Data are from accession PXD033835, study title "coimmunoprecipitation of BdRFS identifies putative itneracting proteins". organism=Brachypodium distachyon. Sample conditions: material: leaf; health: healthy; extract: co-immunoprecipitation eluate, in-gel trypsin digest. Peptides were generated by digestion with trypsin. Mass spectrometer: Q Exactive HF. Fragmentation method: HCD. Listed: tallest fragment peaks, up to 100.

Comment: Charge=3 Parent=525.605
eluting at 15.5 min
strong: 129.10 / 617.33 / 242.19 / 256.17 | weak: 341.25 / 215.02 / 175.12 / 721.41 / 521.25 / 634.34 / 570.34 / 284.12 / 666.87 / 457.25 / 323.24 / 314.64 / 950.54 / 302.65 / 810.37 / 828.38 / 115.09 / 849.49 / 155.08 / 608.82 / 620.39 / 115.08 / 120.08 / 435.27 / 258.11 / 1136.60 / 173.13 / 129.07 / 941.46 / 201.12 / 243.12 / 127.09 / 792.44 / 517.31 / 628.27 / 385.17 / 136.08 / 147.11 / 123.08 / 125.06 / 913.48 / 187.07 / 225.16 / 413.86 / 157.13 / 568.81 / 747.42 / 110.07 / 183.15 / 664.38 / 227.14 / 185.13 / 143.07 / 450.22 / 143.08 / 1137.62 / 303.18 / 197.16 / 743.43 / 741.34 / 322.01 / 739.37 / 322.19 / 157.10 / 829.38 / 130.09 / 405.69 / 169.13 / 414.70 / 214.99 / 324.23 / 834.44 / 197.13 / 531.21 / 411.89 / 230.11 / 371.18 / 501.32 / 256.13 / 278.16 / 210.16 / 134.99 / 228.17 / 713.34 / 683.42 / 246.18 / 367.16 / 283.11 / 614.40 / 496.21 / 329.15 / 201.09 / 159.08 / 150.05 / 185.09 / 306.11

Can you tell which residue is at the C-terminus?
It is arginine (R).

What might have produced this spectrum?
PSGRDDISILAM[Oxidation]QR
Posterior probability: 99%

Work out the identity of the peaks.
y1 (175.12) | y2 (303.18) | y3 (450.22) | y4 (521.25) | y5 (634.34) | y6 (747.42) | y7 (834.44) | y13++ (739.37) | b2 (185.09) | b6 (628.27) | b6++ (314.64) | b7 (741.34) | b7++ (371.18) | b8 (828.38) | b8++ (414.70) | b9 (941.46) | y4-CH4SO (457.25) | y5-CH4SO (570.34) | y6-CH4SO (683.42) | b5-NH3 (496.21) | b8-H2O (810.37) | b8-H2O++ (405.69) | a2 (157.10) | a9 (913.48)

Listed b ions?
b2, b6, b7, b8 and b9.

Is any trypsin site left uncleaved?
1 missed: after R4.

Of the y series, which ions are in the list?
y1, y2, y3, y4, y5, y6, y7 and y13.